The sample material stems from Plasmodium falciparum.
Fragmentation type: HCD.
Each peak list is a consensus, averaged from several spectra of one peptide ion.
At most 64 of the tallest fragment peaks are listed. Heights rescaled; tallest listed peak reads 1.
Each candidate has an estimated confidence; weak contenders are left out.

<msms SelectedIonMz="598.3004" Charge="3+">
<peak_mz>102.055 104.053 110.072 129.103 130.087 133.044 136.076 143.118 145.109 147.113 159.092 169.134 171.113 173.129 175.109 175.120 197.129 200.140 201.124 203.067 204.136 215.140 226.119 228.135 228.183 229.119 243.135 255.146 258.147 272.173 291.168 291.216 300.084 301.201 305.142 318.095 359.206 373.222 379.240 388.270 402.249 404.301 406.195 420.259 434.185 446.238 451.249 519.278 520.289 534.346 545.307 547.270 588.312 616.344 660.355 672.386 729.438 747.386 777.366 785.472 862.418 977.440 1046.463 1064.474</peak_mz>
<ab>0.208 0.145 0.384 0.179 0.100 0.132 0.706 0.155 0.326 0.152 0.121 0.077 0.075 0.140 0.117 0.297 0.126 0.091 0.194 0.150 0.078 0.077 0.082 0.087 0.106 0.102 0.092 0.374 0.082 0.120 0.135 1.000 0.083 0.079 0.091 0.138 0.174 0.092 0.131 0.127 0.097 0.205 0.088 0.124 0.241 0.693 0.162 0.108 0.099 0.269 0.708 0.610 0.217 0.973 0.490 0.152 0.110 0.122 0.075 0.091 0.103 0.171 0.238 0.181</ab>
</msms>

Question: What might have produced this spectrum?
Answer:
1. [iTRAQ4plex]-C[Carbamidomethyl]ELLSDDSLAVSSPR | 99%

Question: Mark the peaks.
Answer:
ion	m/z
y6	616.344
y5	545.307
y4	446.238
b3	547.270
b4	660.355
y2-NH3	255.146
tag ion	145.109
y1	175.120
b2	434.185
b8-H2O	1046.463
imm. E	102.055
internal LS	201.124
b8	1064.474
y3	359.206
b7	977.440
internal AV-CO	143.118
internal SD	203.067
internal LS-CO	173.129
internal SDD	318.095
imm. C(cam)	133.044
b5	747.386
y2	272.173
a3	519.278
b6	862.418
internal EL	243.135
b1	305.142
internal SDD-H2O	300.084
internal AVS	258.147
internal EL-CO	215.140
internal AV	171.113

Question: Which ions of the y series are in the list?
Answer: y1, y2, y3, y4, y5 and y6.

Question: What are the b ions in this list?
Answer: b1, b2, b3, b4, b5, b6, b7 and b8.

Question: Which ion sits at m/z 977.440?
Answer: The annotation at m/z 977.440 is b7, which stands for the first 7 residues (CELLSDD), charge 1+.